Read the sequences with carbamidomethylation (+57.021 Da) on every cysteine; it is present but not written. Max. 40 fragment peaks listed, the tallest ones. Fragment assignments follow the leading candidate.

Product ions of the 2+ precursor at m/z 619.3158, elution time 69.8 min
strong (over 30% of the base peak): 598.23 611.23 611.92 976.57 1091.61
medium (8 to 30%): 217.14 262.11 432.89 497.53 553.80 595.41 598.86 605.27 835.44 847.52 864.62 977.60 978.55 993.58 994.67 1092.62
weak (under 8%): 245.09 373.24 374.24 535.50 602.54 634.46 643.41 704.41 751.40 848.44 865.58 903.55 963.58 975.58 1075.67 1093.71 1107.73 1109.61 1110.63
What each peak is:
262.11,y2
595.41,y5
751.40,y6
864.62,y7
432.89,y7^2+
993.58,y8
497.53,y8^2+
553.80,y9^2+
643.41,b5
847.52,b7
976.57,b8
1091.61,b9
373.24,y3-18
975.58,y8-18
217.14,a2
611.23,precursor-17^2+
848.44,b7 isotope
865.58,y7 isotope
977.60,b8 isotope
994.67,y8 isotope
1092.62,b9 isotope
Peptide call: MLEIRGFEDK
Chance of being right: 99%
Not ruled out: none in contention
Modifications: none | Precursor mass error: -0.2 ppm | Intensity explained: 68% | Bonds covered: 8 of 9 | Source protein: Acetoin:2,6-dichlorophenolindophenol oxidoreductase subunit alpha (acoA, O31404) | Species: Bacillus subtilis | Precursor neutral mass: 1236.617 Da | Order taken from the database: G6-F7

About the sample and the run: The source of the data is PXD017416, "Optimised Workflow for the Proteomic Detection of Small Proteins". The sample was sourced from Bacillus subtilis subsp. subtilis str. 168. Conditions of this sample: strain: 168 trp+; material: cells; extract: Lys-C digest; method: LTQ Orbitrap Elite, CID. Fragmentation used: CID. Fragment m/z values are accurate only to about 0.5.